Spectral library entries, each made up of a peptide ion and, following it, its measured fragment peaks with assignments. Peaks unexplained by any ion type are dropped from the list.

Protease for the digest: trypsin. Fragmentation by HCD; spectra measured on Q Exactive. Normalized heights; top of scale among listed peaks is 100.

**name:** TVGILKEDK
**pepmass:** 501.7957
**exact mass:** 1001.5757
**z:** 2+
(129.102;95) <y1-H2O+>
(130.086;20) <y1-NH3+>
(147.113;22) <y1+>
(173.128;100) <a2+>
(201.123;23) <b2+>
(240.135;5) <b3-H2O+>
(244.128;6) <y2-H2O+>
(258.145;7) <b3+>
(262.140;6) <y2+>
(373.172;11) <y3-H2O+>
(486.257;6) <int LKED>
(519.276;8) <y4+>
(632.365;16) <y5+>
(802.471;32) <y7+>
Match confidence: confident

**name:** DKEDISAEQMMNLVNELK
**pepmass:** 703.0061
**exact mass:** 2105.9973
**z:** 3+
(129.103;57) <y1-H2O+>
(130.087;27) <y1-NH3+>
(131.081;14) <int SA-CO>
(147.113;38) <y1+>
(159.077;20) <int SA>
(200.140;21) <int NL-CO>
(201.087;21) <int AE>
(201.124;15) <int IS>
(214.119;19) <int VN>
(226.119;20) <b2-H2O+>
(228.135;18) <int NL>
(240.098;36) <int EQ-H2O>
(244.093;42) <int NE>
(244.130;15) <b2+>
(245.077;11) <int ED>
(246.091;31) <int MN>
(258.109;29) <int EQ>
(260.197;55) <y2+>
(288.120;16) <int SAE>
(327.203;21) <int NLV>
(329.146;12) <int AEQ>
(343.162;34) <int VNE>
(355.162;12) <b3-H2O+>
(357.178;27) <int NEL>
(359.175;22) <int MNL>
(371.229;32) <y3-H2O+>
(373.174;21) <b3+>
(377.131;14) <int MMN>
(389.240;19) <y3+>
(416.178;13) <int SAEQ>
(456.247;15) <int LVNE>
(486.257;32) <y4-NH3+>
(488.201;33) <b4+>
(503.283;100) <y4+>
(573.288;13) <a5+>
(601.287;51) <b5+>
(602.356;89) <y5+>
(670.303;15) <b6-H2O+>
(688.317;16) <b6+>
(715.438;48) <y6+>
(759.353;41) <b7+>
(812.457;19) <y7-NH3+>
(829.478;96) <y7+>
(888.398;24) <b8+>
(960.518;83) <y8+>
(998.437;12) <b9-H2O+>
(1016.454;52) <b9+>
(1091.560;44) <y9+>
(1147.497;16) <b10+>
Match confidence: confident

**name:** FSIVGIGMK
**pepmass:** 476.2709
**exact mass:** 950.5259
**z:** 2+
(120.081;100) <F immonium>
(129.102;15) <y1-H2O+>
(130.087;9) <y1-NH3+>
(143.118;25) <int GI-CO>
(147.113;15) <y1+>
(157.097;3) <int VG>
(171.113;5) <int GI>
(173.129;9) <int SI-CO>
(183.113;3) <int SI-H2O>
(185.165;5) <int IV-CO>
(201.124;7) <int SI>
(207.113;24) <a2+>
(213.160;4) <int IV>
(217.098;4) <b2-H2O+>
(228.134;11) <int GIG>
(235.108;12) <b2+>
(270.181;4) <int IVG>
(278.153;6) <y2+>
(327.203;2) <int VGIG>
(330.181;6) <b3-H2O+>
(335.175;23) <y3+>
(357.213;3) <int SIVG>
(448.260;6) <y4+>
(505.281;30) <y5+>
(604.349;26) <y6+>
(717.432;13) <y7+>
(804.467;14) <y8+>
Match confidence: confident

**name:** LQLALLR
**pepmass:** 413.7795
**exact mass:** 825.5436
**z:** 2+
(157.133;6) <int LA-CO>
(158.093;9) <y1-NH3+>
(175.119;52) <y1+>
(185.129;14) <int LA>
(214.154;8) <a2+>
(225.124;18) <b2-NH3+>
(242.150;29) <b2+>
(271.176;17) <y2-NH3+>
(288.203;16) <y2+>
(298.212;14) <int LAL>
(355.233;6) <b3+>
(384.261;7) <y3-NH3+>
(401.287;19) <y3+>
(472.323;38) <y4+>
(585.409;100) <y5+>
(696.443;19) <y6-NH3+>
(713.469;20) <y6+>
Match confidence: confident

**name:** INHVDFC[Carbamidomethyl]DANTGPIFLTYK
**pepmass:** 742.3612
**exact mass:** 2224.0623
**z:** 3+
(120.081;100) <F immonium>
(129.103;55) <y1-H2O+>
(130.087;26) <y1-NH3+>
(133.043;29) <C(cam) immonium>
(136.076;35) <Y immonium>
(147.113;48) <y1+>
(228.135;15) <b2+>
(268.166;15) <int GPI>
(310.176;45) <y2+>
(347.181;15) <b3-H2O+>
(352.162;19) <int HVD>
(358.214;25) <int PIF>
(365.194;65) <b3+>
(411.224;55) <y3+>
(464.261;36) <b4+>
(466.204;14) <int NHVD>
(524.309;42) <y4+>
(562.263;14) <b5-NH3+>
(579.288;41) <b5+>
(671.378;68) <y5+>
(726.359;32) <b6+>
(784.462;20) <y6+>
(881.517;69) <y7+>
(938.535;68) <y8+>
(1001.411;33) <b8+>
(1039.585;30) <y9+>
(1072.450;27) <b9+>
(1136.606;15) <y10-NH3+>
(1153.625;16) <y10+>
Match confidence: confident